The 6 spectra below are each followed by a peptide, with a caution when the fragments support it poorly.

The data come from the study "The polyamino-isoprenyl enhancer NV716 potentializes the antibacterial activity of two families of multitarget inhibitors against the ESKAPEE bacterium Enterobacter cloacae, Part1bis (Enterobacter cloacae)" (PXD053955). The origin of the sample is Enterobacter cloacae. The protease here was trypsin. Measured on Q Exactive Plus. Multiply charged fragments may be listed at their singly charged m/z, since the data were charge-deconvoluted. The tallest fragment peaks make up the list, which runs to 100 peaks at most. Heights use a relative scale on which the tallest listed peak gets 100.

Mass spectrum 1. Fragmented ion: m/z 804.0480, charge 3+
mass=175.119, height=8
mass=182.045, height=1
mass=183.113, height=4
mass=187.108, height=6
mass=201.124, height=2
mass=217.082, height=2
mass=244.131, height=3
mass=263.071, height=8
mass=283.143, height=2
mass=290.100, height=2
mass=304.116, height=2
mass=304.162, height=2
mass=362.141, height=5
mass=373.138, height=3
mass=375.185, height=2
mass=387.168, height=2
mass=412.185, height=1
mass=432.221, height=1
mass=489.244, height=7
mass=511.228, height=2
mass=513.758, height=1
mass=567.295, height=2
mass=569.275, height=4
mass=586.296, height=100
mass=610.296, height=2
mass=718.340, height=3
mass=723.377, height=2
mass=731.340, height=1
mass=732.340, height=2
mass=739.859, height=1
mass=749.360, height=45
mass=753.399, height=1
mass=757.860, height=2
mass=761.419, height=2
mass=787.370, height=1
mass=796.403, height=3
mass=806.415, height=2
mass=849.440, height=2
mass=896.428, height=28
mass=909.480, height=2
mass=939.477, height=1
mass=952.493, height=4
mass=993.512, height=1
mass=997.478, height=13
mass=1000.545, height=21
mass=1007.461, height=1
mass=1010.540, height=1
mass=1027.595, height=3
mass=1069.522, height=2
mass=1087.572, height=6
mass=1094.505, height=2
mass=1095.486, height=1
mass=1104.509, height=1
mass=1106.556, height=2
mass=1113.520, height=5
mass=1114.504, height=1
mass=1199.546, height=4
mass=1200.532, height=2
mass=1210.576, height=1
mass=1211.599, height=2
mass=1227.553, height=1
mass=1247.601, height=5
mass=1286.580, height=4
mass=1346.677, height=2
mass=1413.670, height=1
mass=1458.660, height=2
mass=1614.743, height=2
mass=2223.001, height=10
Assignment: no reliable match

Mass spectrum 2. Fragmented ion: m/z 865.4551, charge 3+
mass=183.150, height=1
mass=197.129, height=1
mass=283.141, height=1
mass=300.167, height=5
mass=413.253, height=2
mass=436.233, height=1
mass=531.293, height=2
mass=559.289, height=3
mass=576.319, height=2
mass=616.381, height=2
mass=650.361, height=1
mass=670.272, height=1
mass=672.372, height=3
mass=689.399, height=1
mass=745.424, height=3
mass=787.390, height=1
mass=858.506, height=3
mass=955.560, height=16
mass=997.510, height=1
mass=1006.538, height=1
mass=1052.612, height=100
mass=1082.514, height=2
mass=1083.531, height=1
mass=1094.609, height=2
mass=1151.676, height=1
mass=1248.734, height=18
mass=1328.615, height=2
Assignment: AGK[+43.0058]LYIDYDYTPVPPLENLTLR (about even, 60%); or [+43.0058]-AGKLYIDYDYTPVPPLENLTLR (less likely, 30%)
These differ only in where the modification sits.
Fragment annotation for the leading candidate: 1052.61 = y9; 1248.73 = y11; 955.56 = y8; 300.17 = b3; 559.29 = b5-NH3; 672.37 = b6-NH3; 858.51 = y7; 745.42 = y6; 616.38 = y5; 413.25 = b4; 576.32 = b5; 1082.51 = b9; 1328.62 = b11-H2O; 197.13 = internal-PV; 689.40 = b6; 1151.68 = y10; 787.39 = b7-NH3; 283.14 = b3-NH3

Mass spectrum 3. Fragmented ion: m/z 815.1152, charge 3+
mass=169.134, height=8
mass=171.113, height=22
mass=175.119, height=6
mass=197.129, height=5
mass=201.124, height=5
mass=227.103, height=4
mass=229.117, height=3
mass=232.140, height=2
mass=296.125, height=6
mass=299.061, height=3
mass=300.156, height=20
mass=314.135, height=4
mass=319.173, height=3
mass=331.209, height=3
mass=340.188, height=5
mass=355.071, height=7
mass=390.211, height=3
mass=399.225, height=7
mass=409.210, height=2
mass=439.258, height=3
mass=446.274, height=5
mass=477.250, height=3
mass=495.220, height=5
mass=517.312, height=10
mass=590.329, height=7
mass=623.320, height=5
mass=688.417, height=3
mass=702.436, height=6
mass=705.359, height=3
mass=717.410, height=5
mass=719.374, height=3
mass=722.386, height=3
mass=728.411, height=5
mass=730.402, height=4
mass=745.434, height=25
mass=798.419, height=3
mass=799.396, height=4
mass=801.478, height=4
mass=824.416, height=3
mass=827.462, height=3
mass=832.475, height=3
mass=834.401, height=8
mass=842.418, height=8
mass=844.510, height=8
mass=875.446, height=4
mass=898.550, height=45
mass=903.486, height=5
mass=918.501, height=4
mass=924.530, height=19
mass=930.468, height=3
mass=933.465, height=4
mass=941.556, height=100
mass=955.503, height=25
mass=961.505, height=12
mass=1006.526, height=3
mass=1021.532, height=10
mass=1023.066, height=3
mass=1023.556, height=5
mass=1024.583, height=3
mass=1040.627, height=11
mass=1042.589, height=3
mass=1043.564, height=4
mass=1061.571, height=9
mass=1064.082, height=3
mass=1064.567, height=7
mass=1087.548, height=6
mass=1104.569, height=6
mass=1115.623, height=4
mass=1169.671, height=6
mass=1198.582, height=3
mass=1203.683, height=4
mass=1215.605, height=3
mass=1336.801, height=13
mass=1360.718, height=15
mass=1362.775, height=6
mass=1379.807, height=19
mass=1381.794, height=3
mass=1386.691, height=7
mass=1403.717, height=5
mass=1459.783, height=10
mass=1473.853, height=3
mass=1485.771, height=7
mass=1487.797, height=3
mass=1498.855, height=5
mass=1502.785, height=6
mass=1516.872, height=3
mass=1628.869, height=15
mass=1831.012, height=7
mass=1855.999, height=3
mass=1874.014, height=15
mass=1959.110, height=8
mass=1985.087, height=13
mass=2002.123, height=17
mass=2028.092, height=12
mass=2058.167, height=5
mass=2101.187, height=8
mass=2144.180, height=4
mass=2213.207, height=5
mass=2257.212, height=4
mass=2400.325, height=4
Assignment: EVAVGKTLVSSAM[+57.0215]IDRVVDALGR (less likely, 15%); or EVAVGKTLVSSAMIDRVVD[+57.0215]ALGR (less likely, 10%); or EVAVGKTLVSSAMID[+57.0215]RVVDALGR (less likely, 5%); or other (more likely than not, 70%)
These differ only in where the modification sits.
Fragment annotation for the leading candidate: 300.16 = b3; 1628.87 = y15-NH3; 2028.09 = b19; 1459.78 = y13; 399.23 = b4; 175.12 = y1; 201.12 = a2; 730.40 = y13(2+); 2144.18 = y20; 1064.08 = y20-NH3(2+); 1023.07 = y19(2+); 722.39 = b14(2+); 229.12 = b2; 232.14 = y2

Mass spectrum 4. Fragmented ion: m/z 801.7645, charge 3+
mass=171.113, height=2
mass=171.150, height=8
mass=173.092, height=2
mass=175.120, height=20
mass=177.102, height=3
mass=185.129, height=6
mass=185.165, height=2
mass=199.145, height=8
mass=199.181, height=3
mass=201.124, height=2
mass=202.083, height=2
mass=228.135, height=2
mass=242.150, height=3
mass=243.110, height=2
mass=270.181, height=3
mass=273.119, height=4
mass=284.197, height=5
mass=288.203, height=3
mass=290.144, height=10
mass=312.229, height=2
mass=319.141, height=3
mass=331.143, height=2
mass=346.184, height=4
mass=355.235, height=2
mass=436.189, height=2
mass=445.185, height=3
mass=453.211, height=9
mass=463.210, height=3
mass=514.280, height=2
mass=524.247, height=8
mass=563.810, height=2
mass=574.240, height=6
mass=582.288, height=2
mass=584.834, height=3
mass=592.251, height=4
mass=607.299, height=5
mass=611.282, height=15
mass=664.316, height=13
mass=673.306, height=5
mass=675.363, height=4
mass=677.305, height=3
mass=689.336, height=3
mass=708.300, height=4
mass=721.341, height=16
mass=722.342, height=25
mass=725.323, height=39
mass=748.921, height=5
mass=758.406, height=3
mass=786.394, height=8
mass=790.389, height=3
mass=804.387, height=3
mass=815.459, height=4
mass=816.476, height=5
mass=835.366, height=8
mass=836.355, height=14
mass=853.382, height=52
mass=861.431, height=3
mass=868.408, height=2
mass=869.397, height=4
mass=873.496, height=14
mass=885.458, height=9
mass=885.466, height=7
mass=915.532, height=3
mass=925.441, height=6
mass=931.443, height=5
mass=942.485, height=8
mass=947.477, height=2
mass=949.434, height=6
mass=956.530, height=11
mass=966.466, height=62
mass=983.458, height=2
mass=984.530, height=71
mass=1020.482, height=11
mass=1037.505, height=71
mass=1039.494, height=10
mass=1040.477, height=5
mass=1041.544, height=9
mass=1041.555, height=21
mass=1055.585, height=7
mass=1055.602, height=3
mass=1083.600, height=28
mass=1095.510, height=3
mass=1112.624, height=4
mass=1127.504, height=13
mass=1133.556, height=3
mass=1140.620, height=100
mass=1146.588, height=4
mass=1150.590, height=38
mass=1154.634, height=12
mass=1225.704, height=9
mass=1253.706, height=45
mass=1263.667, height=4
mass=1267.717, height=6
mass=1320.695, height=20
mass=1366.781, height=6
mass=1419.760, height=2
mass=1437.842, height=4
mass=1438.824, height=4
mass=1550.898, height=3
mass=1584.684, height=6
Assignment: VVLVHGNGPQ[-17.0265]VGLLALQNSAYDR (more likely than not, 65%); or VVLVHGN[-17.0265]GPQVGLLALQNSAYDR (less likely, 5%); or other (less likely, 30%)
These differ only in where the modification sits.
Fragment annotation for the leading candidate: 1140.62 = b12; 1037.51 = y9; 984.53 = b10; 966.47 = y8; 853.38 = y7; 1253.71 = b13; 725.32 = y6; 1150.59 = y10; 1083.60 = b11; 1320.70 = y12; 175.12 = y1; 611.28 = y5; 836.36 = y7-NH3; 873.50 = b9; 956.53 = a10; 1020.48 = y9-NH3; 290.14 = y2; 453.21 = y3; 1225.70 = a13; 835.37 = y7-H2O; 524.25 = y4; 199.15 = b2; 171.15 = a2; 185.13 = internal-LA; 949.43 = y8-NH3; 1366.78 = b14; 284.20 = internal-GLL; 273.12 = y2-NH3; 708.30 = y6-NH3; 1263.67 = y11; 1112.62 = a12; 1133.56 = y10-NH3; 1055.60 = a11; 270.18 = internal-VGL; 1550.90 = b16; 242.15 = internal-LQ; 355.24 = internal-GLLA; 171.11 = internal-GL; 1419.76 = y13; 312.23 = b3; 202.08 = internal-NS; 243.11 = internal-QN

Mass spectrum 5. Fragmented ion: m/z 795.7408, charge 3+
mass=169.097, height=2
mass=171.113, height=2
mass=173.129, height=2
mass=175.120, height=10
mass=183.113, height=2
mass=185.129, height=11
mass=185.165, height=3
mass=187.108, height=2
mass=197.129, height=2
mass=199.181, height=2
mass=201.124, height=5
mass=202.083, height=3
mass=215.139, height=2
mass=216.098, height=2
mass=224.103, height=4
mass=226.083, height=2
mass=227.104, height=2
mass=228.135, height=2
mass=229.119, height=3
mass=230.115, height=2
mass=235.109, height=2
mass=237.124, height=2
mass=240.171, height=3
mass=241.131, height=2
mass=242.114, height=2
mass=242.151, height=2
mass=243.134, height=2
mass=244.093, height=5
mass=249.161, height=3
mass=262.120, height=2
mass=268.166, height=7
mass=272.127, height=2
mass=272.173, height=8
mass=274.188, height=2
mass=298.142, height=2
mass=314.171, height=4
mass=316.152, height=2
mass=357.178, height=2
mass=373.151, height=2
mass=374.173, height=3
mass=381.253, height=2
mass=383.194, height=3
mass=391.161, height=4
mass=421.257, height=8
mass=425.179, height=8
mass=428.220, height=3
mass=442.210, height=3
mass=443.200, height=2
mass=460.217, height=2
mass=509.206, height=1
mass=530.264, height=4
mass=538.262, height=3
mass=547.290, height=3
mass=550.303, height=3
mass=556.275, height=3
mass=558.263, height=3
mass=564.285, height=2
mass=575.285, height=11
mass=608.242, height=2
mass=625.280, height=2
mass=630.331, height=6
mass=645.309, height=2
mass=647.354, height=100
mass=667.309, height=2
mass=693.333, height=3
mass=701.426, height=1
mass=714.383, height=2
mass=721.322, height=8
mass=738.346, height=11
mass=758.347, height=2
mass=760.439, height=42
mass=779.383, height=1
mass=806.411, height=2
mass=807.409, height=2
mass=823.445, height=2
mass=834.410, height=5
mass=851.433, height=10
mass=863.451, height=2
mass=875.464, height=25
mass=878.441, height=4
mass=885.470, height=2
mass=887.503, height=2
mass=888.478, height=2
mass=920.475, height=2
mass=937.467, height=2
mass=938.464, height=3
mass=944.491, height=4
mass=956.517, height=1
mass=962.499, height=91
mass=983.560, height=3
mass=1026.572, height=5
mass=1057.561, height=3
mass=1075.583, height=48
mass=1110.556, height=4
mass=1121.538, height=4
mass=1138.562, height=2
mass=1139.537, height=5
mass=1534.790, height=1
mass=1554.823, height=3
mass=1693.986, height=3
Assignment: unknown

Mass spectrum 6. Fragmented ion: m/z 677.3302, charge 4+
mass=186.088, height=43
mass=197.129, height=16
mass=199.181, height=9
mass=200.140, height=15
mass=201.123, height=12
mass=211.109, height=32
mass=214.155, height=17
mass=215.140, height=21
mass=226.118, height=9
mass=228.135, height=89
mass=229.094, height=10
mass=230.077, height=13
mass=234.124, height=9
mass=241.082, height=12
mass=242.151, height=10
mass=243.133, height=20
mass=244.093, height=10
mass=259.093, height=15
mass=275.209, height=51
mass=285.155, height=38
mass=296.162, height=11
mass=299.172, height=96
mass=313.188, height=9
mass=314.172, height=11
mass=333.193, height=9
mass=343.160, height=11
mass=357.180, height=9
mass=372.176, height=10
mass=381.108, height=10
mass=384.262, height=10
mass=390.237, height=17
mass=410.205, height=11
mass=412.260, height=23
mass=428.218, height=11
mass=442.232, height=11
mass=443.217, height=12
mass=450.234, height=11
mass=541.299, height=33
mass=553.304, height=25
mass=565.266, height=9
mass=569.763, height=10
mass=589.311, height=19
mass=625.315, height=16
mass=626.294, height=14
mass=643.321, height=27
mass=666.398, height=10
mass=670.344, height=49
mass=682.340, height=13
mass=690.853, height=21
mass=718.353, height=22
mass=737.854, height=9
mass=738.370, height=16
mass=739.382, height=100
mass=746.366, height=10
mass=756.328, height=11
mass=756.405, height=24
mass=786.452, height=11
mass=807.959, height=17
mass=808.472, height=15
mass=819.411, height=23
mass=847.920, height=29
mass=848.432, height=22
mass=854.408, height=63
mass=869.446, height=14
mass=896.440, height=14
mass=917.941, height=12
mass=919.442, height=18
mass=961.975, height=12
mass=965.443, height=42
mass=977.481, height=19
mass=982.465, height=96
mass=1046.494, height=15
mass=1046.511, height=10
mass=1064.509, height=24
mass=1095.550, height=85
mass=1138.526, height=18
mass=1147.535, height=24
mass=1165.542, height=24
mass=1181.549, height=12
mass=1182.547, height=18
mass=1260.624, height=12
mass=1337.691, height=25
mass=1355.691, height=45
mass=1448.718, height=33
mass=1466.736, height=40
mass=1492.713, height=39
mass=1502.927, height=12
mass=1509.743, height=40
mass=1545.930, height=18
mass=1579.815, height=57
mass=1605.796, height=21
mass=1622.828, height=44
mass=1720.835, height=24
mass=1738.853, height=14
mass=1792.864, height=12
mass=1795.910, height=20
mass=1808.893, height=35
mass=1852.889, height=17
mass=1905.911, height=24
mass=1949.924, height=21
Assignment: unknown